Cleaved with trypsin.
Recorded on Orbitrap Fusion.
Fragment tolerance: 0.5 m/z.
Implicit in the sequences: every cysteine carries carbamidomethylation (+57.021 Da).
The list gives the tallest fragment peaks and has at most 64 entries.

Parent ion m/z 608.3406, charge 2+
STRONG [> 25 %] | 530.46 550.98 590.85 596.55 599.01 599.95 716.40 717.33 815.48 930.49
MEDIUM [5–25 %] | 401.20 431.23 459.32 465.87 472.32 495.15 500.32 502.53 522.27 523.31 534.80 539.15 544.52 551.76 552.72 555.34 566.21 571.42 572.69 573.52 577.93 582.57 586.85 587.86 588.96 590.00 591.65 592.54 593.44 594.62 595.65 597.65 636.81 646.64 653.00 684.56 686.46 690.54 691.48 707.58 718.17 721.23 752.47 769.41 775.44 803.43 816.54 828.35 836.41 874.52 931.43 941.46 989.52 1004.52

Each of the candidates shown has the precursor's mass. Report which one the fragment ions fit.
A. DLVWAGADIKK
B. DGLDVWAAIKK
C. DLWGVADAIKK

Choose B, DGLDVWAAIKK.

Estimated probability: 99%
Fragment matches: 401.20 = b4, 459.32 = y4, 500.32 = b5, 530.46 = y5, 550.98 = y10 2+, 599.01 = precursor-H2O 2+, 716.40 = y6, 717.33 = y6 isotope, 815.48 = y7, 816.54 = y7 isotope, 828.35 = b8, 930.49 = y8, 931.43 = y8 isotope, 941.46 = b9